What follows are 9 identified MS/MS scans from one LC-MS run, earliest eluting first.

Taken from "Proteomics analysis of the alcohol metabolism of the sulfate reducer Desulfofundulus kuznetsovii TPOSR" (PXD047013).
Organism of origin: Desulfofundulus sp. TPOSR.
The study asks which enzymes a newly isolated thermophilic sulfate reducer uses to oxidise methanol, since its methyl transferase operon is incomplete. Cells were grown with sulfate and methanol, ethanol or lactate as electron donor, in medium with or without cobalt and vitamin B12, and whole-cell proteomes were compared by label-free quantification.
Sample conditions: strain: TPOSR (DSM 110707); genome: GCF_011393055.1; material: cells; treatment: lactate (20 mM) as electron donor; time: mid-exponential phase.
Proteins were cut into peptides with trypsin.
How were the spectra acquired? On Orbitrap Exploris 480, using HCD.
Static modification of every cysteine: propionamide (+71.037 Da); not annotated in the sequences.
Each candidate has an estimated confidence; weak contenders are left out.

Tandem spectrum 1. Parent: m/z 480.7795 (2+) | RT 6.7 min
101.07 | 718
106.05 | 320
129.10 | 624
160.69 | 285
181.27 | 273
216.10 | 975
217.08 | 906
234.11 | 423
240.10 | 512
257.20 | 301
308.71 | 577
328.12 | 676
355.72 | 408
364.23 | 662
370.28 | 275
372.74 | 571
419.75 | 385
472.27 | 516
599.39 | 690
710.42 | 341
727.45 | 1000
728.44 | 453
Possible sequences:
#1 KKLSAAQQS | 0.99
PTMs: none; Elemental formula: C40H73N13O14; Calculated monoisotopic mass: 959.5400 Da; Explained intensity: 64%; From protein: Protein-arginine kinase (mcsB, A0A1M6JZ25); Protein positions: 349-357
Fragment assignments: 101.07 is Imm-Q | 106.05 is y1 | 216.10 is y2-H2O | 217.08 is y2-NH3 | 234.11 is y2 | 257.20 is b2 | 355.72 is b7-NH3 2+ | 364.23 is b7 2+ | 370.28 is b3 | 419.75 is b8-NH3 2+ | 472.27 is p-NH3 2+ | 599.39 is b6 | 727.45 is b7

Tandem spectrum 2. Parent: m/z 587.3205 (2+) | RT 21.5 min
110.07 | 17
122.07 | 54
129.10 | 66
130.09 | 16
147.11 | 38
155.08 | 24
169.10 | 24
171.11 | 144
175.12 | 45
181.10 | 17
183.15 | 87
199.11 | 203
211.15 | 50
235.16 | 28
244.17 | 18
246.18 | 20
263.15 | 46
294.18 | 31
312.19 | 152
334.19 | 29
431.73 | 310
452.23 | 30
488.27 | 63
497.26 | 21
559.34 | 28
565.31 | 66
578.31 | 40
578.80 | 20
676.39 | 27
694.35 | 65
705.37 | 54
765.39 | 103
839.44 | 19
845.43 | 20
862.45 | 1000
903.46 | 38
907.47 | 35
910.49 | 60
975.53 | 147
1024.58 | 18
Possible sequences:
#1 TPLPAEQVYR | 0.99
PTMs: none; Elemental formula: C53H84N14O16; Calculated monoisotopic mass: 1172.6190 Da; Explained intensity: 78%; From protein: Histidinol-phosphate aminotransferase (hisC, A0A1M6IUU5); Protein positions: 304-313
Fragment assignments: 169.10 is internal-PA | 171.11 is a2 | 175.12 is y1 | 181.10 is b2-H2O | 183.15 is internal-PL-CO | 199.11 is b2 | 211.15 is internal-PL | 294.18 is b3-H2O | 312.19 is b3 | 431.73 is y7 2+ | 488.27 is y8 2+ | 565.31 is y4 | 578.31 is p-H2O 2+ | 578.80 is p-NH3 2+ | 694.35 is y5 | 765.39 is y6 | 862.45 is y7 | 975.53 is y8

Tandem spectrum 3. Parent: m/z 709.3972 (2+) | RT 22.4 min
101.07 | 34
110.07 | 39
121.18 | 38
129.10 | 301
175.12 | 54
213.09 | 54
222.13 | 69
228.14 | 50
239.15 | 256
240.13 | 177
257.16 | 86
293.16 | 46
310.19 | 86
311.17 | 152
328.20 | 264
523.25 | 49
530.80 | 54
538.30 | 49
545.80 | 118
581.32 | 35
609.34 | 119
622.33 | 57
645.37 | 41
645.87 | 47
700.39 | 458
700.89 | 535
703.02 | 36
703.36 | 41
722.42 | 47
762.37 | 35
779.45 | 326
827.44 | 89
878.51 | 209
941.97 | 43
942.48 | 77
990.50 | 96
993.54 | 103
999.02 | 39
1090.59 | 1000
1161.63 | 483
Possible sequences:
#1 QKAPDVGLATVYR | 0.99
PTMs: none; Elemental formula: C63H104N18O19; Calculated monoisotopic mass: 1416.7725 Da; Explained intensity: 81%; From protein: Fur family transcriptional regulator, ferric uptake regulator (SAMN02745219_00622, A0A1M6CBN9); Protein positions: 49-61
Fragment assignments: 101.07 is a1 | 175.12 is y1 | 213.09 is internal-PD | 239.15 is b2-H2O | 240.13 is b2-NH3 | 257.16 is b2 | 310.19 is b3-H2O | 311.17 is b3-NH3 | 328.20 is b3 | 523.25 is b5-NH3 | 538.30 is y4 | 545.80 is y10 2+ | 581.32 is y11 2+ | 609.34 is y5 | 645.37 is y12 2+ | 645.87 is y12 2+ iso1 | 700.39 is p-H2O 2+ | 700.89 is p-NH3 2+ | 722.42 is y6 | 779.45 is y7 | 878.51 is y8 | 993.54 is y9 | 1090.59 is y10 | 1161.63 is y11

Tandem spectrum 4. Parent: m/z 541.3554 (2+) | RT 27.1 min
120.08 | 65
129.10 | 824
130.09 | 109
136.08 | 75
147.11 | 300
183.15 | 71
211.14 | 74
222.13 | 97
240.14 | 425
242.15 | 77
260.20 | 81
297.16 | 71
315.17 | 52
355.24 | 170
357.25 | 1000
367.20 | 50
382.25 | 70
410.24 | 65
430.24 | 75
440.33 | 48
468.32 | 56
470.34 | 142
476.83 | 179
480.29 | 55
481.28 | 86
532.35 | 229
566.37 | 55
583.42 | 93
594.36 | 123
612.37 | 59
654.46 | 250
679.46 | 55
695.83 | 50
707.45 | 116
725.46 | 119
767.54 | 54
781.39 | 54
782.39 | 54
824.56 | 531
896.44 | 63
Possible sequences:
#1 EKGLALIPLK | 0.99
PTMs: none; Elemental formula: C51H92N12O13; Calculated monoisotopic mass: 1080.6907 Da; Explained intensity: 86%; From protein: SsrA-binding protein (smpB, A0A1M6C5Y5); Protein positions: 97-106
Fragment assignments: 129.10 is y1-H2O | 130.09 is y1-NH3 | 147.11 is y1 | 183.15 is internal-IP-CO | 211.14 is internal-IP | 240.14 is b2-H2O | 242.15 is internal-GLA | 260.20 is y2 | 297.16 is b3-H2O | 315.17 is b3 | 355.24 is internal-GLAL | 357.25 is y3 | 410.24 is b4-H2O | 468.32 is y9-NH3 2+ | 470.34 is y4 | 476.83 is y9 2+ | 481.28 is b5-H2O | 532.35 is p-H2O 2+ | 583.42 is y5 | 594.36 is b6-H2O | 612.37 is b6 | 654.46 is y6 | 707.45 is b7-H2O | 725.46 is b7 | 767.54 is y7 | 824.56 is y8

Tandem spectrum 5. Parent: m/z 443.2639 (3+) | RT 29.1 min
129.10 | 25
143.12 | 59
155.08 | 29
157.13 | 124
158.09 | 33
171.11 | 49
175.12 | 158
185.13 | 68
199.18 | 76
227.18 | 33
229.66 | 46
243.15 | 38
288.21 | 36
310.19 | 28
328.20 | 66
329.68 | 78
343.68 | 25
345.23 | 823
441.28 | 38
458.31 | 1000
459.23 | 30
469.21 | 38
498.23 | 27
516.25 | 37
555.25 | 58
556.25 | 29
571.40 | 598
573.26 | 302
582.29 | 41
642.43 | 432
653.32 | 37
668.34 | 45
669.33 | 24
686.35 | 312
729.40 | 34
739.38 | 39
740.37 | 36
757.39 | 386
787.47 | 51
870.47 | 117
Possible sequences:
#1 NKGTDGLALIGIR | 0.99
PTMs: none; Elemental formula: C57H102N18O18; Calculated monoisotopic mass: 1326.7619 Da; Explained intensity: 92%; From protein: Bifunctional protein PyrR (pyrR, A0A1M6BTN6); Protein positions: 28-40
Fragment assignments: 143.12 is internal-GL-CO | 157.13 is internal-LA-CO | 158.09 is y1-NH3 | 171.11 is internal-GL | 175.12 is y1 | 185.13 is internal-LA | 199.18 is internal-LI-CO | 227.18 is internal-LI | 229.66 is y4 2+ | 243.15 is b2 | 288.21 is y2 | 328.20 is y3-NH3 | 343.68 is b7 2+ | 345.23 is y3 | 441.28 is y4-NH3 | 458.31 is y4 | 498.23 is b5-H2O | 516.25 is b5 | 555.25 is b6-H2O | 571.40 is y5 | 573.26 is b6 | 642.43 is y6 | 668.34 is b7-H2O | 669.33 is b7-NH3 | 686.35 is b7 | 739.38 is b8-H2O | 757.39 is b8 | 870.47 is b9

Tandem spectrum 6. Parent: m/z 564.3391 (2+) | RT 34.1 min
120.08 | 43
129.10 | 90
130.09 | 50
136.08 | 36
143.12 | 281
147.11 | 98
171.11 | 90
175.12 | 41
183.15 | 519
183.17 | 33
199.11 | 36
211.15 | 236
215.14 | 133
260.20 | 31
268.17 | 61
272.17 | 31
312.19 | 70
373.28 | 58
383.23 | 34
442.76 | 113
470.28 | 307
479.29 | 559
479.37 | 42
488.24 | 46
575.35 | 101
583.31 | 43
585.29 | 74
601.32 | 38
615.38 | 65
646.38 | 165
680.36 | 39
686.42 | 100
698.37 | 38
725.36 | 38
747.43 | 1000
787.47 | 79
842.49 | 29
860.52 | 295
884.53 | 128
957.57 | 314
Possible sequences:
#1 GLPLTASDLLK | 0.99
PTMs: none; Elemental formula: C51H90N12O16; Calculated monoisotopic mass: 1126.6598 Da; Explained intensity: 82%; From protein: DUF262 domain-containing protein (SAMN02745219_00395, A0A1M6BD35); Protein positions: 223-233
Fragment assignments: 129.10 is y1-H2O | 130.09 is y1-NH3 | 143.12 is a2 | 147.11 is y1 | 171.11 is b2 | 183.15 is internal-LP-CO | 211.15 is internal-LP | 215.14 is internal-LT | 260.20 is y2 | 268.17 is b3 | 312.19 is internal-PLT | 373.28 is y3 | 383.23 is internal-PLTA | 470.28 is y9-H2O 2+ | 479.29 is y9 2+ | 575.35 is y5 | 585.29 is internal-PLTASD | 646.38 is y6 | 747.43 is y7 | 842.49 is y8-H2O | 860.52 is y8 | 957.57 is y9

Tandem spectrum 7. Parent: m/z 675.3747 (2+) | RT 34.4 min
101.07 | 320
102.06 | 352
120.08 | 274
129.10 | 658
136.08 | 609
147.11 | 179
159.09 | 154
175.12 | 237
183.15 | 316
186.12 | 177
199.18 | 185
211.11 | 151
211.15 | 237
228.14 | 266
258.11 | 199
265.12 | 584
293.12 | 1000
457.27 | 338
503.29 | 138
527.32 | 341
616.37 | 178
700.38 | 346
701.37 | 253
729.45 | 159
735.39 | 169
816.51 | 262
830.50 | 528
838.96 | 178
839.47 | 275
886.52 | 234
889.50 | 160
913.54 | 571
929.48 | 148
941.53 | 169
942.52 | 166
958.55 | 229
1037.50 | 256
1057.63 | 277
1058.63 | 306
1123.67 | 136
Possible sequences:
#1 YEVQTLLEQVK | 0.99
PTMs: none; Elemental formula: C61H100N14O20; Calculated monoisotopic mass: 1348.7238 Da; Explained intensity: 49%; From protein: Alanine--tRNA ligase (alaS, A0A1M6ID53); Protein positions: 756-766
Fragment assignments: 101.07 is Imm-Q | 102.06 is Imm-E | 129.10 is y1-H2O | 136.08 is Imm-Y | 147.11 is y1 | 265.12 is a2 | 293.12 is b2 | 503.29 is y4 | 616.37 is y5 | 729.45 is y6 | 830.50 is y7 | 941.53 is y8-NH3 | 958.55 is y8 | 1057.63 is y9 | 1058.63 is y9 iso1

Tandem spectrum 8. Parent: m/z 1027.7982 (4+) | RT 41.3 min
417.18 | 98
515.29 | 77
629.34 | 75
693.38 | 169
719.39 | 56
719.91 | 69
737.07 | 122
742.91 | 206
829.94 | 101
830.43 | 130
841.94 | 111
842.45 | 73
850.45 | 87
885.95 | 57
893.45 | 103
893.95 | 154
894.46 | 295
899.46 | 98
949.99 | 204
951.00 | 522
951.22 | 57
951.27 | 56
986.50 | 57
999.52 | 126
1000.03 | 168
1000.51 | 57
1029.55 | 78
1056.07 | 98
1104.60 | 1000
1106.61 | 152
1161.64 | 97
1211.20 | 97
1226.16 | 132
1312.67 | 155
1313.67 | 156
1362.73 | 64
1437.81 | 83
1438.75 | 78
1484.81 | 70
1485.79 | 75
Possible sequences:
#1 KPPIIDHEVIDQVCELPLVISSCPLGAISPDKTPEGR | 0.90
PTMs: only the fixed ones; Elemental formula: C181H299N47O57S2; Calculated monoisotopic mass: 4107.1384 Da; Explained intensity: 67%
Fragment assignments: 417.18 is internal-CEL | 515.29 is b9 2+ | 629.34 is b11 2+ | 693.38 is b12 2+ | 719.39 is y14 2+ | 742.91 is b13 2+ | 829.94 is b14 2+ | 885.95 is b15-NH3 2+ | 893.45 is y17 2+ | 894.46 is b15 2+ | 899.46 is y8 | 949.99 is y18 2+ | 951.00 is b16 2+ | 986.50 is y9 | 999.52 is b17 2+ | 1000.03 is b17 2+ iso1 | 1029.55 is b9 | 1056.07 is b18 2+ | 1104.60 is y21 2+ | 1312.67 is y24 2+ | 1484.81 is b13

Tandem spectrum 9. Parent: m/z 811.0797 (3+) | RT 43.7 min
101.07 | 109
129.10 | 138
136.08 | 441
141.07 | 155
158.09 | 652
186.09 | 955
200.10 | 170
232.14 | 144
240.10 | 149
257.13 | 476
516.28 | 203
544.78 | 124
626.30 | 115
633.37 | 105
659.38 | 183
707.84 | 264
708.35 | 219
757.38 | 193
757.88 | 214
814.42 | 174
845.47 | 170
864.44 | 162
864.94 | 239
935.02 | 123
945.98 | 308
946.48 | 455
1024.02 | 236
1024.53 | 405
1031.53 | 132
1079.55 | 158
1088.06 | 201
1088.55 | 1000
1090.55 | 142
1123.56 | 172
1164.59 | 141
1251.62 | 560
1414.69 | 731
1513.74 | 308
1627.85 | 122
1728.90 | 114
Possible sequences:
#1 NAAQGVYTLVYYGGEWGEKLGR | 0.99
PTMs: none; Elemental formula: C111H163N29O33; Calculated monoisotopic mass: 2430.1968 Da; Explained intensity: 85%; From protein: Tetratricopeptide repeat-containing protein (SAMN02745219_01512, A0A1M6FQ53); Protein positions: 261-282
Fragment assignments: 101.07 is Imm-Q | 136.08 is Imm-Y | 158.09 is a2 | 186.09 is b2 | 200.10 is internal-AQ | 232.14 is y2 | 240.10 is b3-NH3 | 257.13 is b3 | 544.78 is y10 2+ | 626.30 is y11 2+ | 659.38 is y6 | 707.84 is y12 2+ | 757.38 is y13 2+ | 757.88 is y13 2+ iso1 | 845.47 is y7 | 864.44 is y15 2+ | 864.94 is y15 2+ iso1 | 945.98 is y16 2+ | 946.48 is y16 2+ iso1 | 1024.02 is y18 2+ | 1024.53 is y18 2+ iso1 | 1031.53 is y9 | 1079.55 is y19-NH3 2+ | 1088.06 is y19 2+ | 1088.55 is y10 | 1123.56 is y20 2+ | 1251.62 is y11 | 1414.69 is y12 | 1513.74 is y13